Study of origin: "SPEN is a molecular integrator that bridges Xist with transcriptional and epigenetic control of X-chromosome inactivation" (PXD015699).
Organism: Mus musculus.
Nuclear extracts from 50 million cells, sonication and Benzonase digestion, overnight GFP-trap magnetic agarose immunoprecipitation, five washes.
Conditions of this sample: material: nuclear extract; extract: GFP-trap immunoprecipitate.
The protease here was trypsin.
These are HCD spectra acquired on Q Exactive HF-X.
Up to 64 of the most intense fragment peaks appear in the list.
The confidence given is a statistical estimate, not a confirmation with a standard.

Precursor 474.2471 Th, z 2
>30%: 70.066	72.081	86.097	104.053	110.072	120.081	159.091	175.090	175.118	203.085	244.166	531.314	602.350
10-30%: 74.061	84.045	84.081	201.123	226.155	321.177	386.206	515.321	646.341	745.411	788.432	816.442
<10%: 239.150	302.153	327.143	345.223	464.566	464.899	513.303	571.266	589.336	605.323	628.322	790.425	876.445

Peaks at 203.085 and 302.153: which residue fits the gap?
They sit 99.068 apart, and that matches valine (V) (residue mass 99.068).

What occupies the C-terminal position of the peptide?
Lysine, symbol K.

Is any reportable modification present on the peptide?
Negative.

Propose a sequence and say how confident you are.
MAVDPLSSK, very strong

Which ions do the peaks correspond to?
imm P 70.066, imm V 72.081, imm K-NH3 84.081, imm L/I 86.097, imm M 104.053, a(2) 175.090, LS internal 201.123, b(2) 203.085, b(3) 302.153, y(3) 321.177, y(5)-H2O 513.303, y(5) 531.314, y(6) 646.341, y(7) 745.411, y(8) 816.442

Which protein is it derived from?
Transcription factor MafF (Maff, O54791), residues 1 to 9.